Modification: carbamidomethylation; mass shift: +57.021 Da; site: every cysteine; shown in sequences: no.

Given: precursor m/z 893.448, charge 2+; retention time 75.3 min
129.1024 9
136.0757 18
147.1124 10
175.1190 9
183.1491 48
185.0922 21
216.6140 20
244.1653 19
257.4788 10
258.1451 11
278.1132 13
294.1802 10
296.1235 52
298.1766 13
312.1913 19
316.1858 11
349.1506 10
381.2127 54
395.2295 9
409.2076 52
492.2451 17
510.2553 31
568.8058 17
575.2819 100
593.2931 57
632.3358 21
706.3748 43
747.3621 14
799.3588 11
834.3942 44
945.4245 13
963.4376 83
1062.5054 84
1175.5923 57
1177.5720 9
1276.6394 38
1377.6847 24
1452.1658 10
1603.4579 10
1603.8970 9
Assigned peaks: y1-H2O+ = 129.10, y1+ = 147.11, int SP = 185.09, y2-H2O+ = 258.15, b3-H2O+ = 278.11, int PIT-H2O = 294.18, b3+ = 296.12, int SPI = 298.18, int PIT = 312.19, int ITT = 316.19, a4+ = 381.21, b4+ = 409.21, b5-H2O+ = 492.25, b5+ = 510.26, b6-H2O+ = 593.29, y4+ = 632.34, b7-H2O+ = 706.37, y5+ = 747.36, y6+ = 834.39, y7-H2O+ = 945.42, y7+ = 963.44, y8+ = 1062.51, y9+ = 1175.59, y10+ = 1276.64, y11+ = 1377.68
Proposed peptides:
1. [Gln->pyro-Glu]-QSPITTLVESDNK[GG]EK | high, 99%
Monoisotopic mass: 1784.8792 Da
Share of listed intensity explained: 72%
Bonds covered: 10 of 14
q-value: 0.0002
Taxon: Phaffia rhodozyma
Residues the ladder does not order: Q1-P3, N12-E14

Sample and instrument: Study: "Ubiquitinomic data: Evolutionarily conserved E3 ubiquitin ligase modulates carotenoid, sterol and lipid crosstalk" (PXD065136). Taxon: Phaffia rhodozyma. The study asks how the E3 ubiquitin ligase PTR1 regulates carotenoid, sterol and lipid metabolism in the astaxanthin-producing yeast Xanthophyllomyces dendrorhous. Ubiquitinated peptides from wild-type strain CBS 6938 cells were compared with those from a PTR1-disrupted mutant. Experimental condition: strain: CBS 6938; genotype: wild type; material: cells; time: 12 h culture; extract: K-ε-GG ubiquitin remnant peptide enrichment. Digestion of the proteins employed trypsin. The instrument in this experiment was Q Exactive HF-X; ions were fragmented by HCD.